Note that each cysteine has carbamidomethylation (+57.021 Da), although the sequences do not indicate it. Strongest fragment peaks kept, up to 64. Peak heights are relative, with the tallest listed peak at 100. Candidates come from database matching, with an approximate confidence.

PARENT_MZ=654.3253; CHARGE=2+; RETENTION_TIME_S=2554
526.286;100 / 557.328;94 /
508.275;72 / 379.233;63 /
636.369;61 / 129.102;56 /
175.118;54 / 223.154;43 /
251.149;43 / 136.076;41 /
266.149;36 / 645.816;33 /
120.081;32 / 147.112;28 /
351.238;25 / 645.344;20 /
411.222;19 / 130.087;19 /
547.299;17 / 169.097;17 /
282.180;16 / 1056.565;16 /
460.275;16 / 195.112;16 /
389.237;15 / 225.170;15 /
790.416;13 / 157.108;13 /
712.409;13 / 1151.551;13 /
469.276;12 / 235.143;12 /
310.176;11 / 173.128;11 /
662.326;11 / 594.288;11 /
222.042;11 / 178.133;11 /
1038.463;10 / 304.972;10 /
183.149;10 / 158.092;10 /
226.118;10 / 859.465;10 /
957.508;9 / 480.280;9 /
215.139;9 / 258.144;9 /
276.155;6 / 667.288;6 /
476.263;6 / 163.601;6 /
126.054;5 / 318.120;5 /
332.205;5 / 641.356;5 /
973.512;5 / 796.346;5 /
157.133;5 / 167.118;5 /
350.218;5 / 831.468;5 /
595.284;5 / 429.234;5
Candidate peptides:
* RLLEEAFNCR (almost certain, 99%)
Calculated mass: 1306.6452 Da; Intensity explained: 17%; Cleavages seen: 8 of 9; From protein: Thimet oligopeptidase (Thop1, Q8C1A5); Location: 238-247
Assignments:
- y1, 175.118
- parent-NH3(2+), 645.816
- imm F, 120.081
- y1-H2O, 157.108
- b6, 712.409
- y9, 1151.551
- y8, 1038.463
- y1-NH3, 158.092
- b7, 859.465
- y5, 667.288
- y2-NH3, 318.120
- b5, 641.356
- b8, 973.512
- y6, 796.346
- a7, 831.468

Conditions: Organism: Mus musculus. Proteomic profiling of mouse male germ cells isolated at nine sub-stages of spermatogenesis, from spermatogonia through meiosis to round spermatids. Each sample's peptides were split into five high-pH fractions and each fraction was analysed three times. Enzyme used for proteolysis: trypsin. Recorded with HCD fragmentation (instrument: Q Exactive HF).